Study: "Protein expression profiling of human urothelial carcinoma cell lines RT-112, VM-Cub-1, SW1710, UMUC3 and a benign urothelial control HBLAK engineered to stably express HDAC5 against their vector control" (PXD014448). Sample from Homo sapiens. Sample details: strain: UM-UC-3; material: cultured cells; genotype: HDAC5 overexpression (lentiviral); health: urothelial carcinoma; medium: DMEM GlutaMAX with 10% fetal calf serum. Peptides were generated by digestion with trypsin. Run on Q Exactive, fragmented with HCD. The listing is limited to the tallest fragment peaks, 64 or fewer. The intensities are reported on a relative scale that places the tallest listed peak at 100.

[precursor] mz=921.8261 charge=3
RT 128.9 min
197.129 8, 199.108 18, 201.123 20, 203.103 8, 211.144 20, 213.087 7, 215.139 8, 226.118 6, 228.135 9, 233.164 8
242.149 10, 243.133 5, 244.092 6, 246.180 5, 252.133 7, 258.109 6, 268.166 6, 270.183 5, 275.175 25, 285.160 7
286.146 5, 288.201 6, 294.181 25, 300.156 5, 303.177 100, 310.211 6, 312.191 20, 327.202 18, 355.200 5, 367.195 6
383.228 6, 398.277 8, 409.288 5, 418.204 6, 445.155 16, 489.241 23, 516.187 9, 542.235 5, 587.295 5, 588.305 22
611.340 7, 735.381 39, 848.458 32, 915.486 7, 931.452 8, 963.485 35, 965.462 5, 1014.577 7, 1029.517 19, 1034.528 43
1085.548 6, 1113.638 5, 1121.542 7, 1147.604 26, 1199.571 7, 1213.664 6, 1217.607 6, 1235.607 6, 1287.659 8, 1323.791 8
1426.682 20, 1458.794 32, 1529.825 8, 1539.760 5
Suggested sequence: GLVGVGEASYSTIAPTLIADLFVADQR
Reliability: 0.99
Chemical formula: C124H199N31O40; Precursor error: +2.7 ppm; Matched intensity: 61%; Bond coverage: 14 of 26; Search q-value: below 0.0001; Protein match: Protein spinster homolog 1 (SPNS1, Q9H2V7); Organism: Homo sapiens
Peak labels:
m/z 197.129: int. TI-H2O
m/z 199.108: int. PT
m/z 215.139: int. TI
m/z 244.092: int. DQ
m/z 258.109: int. GEA
m/z 270.183: b3
m/z 286.146: y2-NH3
m/z 294.181: int. PTL-H2O
m/z 300.156: int. IAD
m/z 303.177: y2
m/z 312.191: int. PTL
m/z 327.202: b4
m/z 383.228: int. TIAP
m/z 418.204: y3
m/z 489.241: y4
m/z 588.305: y5
m/z 611.340: int. PTLIAD
m/z 735.381: y6
m/z 848.458: y7
m/z 963.485: y8
m/z 1034.528: y9
m/z 1121.542: b12
m/z 1147.604: y10
m/z 1287.659: b14-H2O
m/z 1458.794: y13
m/z 1529.825: y14